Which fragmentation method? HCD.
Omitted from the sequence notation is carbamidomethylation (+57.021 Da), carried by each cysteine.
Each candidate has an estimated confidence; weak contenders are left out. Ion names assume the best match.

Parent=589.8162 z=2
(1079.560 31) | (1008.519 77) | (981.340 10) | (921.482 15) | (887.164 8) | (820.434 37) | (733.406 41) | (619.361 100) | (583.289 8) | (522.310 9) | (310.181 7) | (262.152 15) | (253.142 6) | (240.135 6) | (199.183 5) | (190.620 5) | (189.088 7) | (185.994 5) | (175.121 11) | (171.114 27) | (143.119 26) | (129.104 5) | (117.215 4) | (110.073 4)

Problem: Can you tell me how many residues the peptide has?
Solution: It contains 11 residues.

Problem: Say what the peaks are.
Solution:
175.121 y1+
262.152 y2+
522.310 y4+
619.361 y5+
310.181 y5++
733.406 y6+
820.434 y7+
921.482 y8+
1008.519 y9+
1079.560 y10+
171.114 b2+
240.135 b3-H2O+
143.119 a2+
189.088 int(ST)

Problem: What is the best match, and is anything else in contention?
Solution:
  VASTSNPFLSR [firm]

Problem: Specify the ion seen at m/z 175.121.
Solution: Peak m/z 175.121 -> y1+: the last residue (R), charge 1+.